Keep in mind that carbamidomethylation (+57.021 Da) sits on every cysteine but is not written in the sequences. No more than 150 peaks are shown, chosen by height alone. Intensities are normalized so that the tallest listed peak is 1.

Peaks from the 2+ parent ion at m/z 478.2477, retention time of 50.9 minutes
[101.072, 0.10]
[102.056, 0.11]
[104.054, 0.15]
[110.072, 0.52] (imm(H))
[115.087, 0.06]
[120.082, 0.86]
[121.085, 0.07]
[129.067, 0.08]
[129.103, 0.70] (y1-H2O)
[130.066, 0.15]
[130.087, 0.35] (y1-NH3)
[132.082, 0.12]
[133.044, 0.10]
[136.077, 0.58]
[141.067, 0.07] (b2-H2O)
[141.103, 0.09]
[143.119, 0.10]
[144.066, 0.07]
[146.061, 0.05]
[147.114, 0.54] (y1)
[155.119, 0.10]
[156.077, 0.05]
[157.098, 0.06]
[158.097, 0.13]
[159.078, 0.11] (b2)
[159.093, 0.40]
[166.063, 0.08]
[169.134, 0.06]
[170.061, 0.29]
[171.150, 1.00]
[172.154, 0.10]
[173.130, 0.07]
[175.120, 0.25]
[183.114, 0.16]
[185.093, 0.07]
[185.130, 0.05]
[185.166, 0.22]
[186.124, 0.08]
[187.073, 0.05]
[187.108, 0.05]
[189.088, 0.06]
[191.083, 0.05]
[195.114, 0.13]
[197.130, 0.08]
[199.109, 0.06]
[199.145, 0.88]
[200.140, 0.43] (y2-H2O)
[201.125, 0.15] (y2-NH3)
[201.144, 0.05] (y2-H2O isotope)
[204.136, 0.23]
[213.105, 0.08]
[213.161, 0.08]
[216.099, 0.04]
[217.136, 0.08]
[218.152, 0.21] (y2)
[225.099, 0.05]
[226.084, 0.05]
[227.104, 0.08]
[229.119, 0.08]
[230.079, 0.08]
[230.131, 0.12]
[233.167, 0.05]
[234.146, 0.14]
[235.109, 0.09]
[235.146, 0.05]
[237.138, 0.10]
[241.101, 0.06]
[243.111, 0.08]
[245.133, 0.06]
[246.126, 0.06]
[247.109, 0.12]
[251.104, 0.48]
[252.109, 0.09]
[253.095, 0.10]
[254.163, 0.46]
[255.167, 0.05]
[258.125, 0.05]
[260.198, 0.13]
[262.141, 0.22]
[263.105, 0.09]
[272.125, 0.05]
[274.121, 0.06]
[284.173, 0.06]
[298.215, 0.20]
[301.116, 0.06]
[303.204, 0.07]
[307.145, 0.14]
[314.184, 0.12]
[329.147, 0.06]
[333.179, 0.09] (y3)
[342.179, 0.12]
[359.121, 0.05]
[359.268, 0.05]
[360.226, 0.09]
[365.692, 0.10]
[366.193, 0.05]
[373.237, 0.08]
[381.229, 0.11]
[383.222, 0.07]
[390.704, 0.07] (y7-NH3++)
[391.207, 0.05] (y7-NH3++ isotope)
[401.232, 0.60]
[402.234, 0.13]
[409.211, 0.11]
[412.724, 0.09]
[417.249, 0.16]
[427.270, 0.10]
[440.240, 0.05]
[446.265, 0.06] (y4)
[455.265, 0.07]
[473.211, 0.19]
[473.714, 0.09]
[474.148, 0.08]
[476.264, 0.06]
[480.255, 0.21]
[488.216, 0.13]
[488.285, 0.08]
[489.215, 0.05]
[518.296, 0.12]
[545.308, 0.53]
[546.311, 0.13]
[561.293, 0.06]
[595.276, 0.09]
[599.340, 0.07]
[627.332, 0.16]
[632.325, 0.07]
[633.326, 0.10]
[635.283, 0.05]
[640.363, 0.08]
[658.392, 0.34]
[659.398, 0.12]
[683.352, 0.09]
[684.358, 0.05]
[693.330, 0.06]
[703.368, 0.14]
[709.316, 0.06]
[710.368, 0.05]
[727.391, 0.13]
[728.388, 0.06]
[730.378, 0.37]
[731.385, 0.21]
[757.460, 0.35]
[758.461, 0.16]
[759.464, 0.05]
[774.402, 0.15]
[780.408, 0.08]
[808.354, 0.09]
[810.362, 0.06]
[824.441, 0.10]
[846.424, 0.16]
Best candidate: TGVDHLDAK (highly likely)
Mods: none | Calculated monoisotopic mass: 954.4771 Da | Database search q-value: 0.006
Probable second peptide in the scan: VVVLGAGGVGK, 2+, precursor 478.30. Ions: b2 199.15, y2 204.14, b3 298.22, y3 303.20, y4 360.23, y5 417.25, y6 488.29, y7 545.31, y8 658.39, y9 757.46

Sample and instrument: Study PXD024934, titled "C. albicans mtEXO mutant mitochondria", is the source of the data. The biological material was derived from Candida albicans. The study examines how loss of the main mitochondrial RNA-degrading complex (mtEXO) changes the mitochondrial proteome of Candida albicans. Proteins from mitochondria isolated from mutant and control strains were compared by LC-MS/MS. Recorded for this sample: material: isolated mitochondria; extract: FASP trypsin digest. Protease: trypsin. Mass spectrometer: LTQ Orbitrap Elite. Fragmentation method: HCD.